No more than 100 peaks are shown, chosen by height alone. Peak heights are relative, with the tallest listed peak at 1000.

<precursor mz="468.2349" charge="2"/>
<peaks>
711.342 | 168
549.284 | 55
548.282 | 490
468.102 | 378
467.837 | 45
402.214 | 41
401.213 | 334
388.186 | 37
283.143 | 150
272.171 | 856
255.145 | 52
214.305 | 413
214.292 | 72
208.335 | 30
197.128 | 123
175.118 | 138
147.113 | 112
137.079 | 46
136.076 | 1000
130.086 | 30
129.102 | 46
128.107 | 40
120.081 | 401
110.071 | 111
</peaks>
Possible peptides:
1) (-17.03)-QLYFEPR (very strong, 99%)
Elemental formula: C45H62N10O12; Matched intensity: 72%; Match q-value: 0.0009; Order not fixed by the main ion series: Q1-L2
Peaks accounted for: {"175.118": "y1", "272.171": "y2", "401.213": "y3", "548.282": "y4", "711.342": "y5", "388.186": "b3", "255.145": "y2-NH3", "197.128": "a2", "120.081": "immonium F", "136.076": "immonium Y", "137.079": "immonium Y iso1", "402.214": "y3 iso1", "549.284": "y4 iso1"}

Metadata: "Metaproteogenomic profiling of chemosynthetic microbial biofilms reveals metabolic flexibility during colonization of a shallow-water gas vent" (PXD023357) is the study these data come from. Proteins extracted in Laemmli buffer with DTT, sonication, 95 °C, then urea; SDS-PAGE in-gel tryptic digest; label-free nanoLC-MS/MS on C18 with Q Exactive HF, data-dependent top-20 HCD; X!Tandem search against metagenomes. The sample: organism: microbial mat metagenome (Epsilon- and Gammaproteobacteria); material: filamentous microbial biofilm; setting: shallow-water marine gas vent, about 3 m depth; extract: total protein, Laemmli buffer and urea, in-gel trypsin digest; method: label-free nanoLC-MS/MS, C18, Q Exactive HF, data-dependent acquisition. Enzyme used for proteolysis: trypsin.